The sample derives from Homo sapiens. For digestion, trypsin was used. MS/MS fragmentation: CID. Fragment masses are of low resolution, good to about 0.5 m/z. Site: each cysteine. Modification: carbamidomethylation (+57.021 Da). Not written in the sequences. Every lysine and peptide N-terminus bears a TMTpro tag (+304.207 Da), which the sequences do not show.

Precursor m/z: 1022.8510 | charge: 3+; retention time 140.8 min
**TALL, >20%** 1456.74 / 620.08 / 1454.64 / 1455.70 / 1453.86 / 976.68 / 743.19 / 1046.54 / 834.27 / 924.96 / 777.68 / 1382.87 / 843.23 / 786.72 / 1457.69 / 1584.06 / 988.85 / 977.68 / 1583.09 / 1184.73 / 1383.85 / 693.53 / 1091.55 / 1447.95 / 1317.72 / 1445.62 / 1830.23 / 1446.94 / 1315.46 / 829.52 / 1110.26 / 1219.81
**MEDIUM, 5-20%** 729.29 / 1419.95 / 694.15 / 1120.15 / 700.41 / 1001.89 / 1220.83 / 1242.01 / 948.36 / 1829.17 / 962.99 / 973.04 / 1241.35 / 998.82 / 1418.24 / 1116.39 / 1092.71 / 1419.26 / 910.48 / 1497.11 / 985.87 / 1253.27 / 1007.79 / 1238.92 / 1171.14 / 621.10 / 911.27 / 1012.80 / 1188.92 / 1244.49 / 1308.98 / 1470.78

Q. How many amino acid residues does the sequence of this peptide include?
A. It contains 19 residues.

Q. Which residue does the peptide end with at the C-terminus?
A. Arginine, written R.

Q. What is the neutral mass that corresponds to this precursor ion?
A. 3065.531 Da, from (m/z − 1.00728) × 3.

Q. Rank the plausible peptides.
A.
1. EEQKDFVSLYQDFENFYTR (0.99)

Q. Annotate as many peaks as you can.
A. 620.08 b5^2+, 693.53 b6^2+, 700.41 y5, 743.19 b7^2+, 786.72 b8^2+, 829.52 y6, 834.27 b9-H2O^2+, 843.23 b9^2+, 924.96 b10^2+, 976.68 y7, 977.68 y7 isotope, 988.85 b11^2+, 1046.54 b12^2+, 1091.55 y8, 1092.71 y8 isotope, 1188.92 y16^2+, 1219.81 y9, 1238.92 b5, 1241.35 b15^2+, 1382.87 y10, 1383.85 y10 isotope, 1446.94 b18^2+, 1583.09 y12, 1829.17 y14, 1830.23 b10-H2O

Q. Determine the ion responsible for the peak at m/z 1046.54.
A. m/z 1046.54: b12^2+, the first 12 residues (EEQKDFVSLYQD), charge 2+.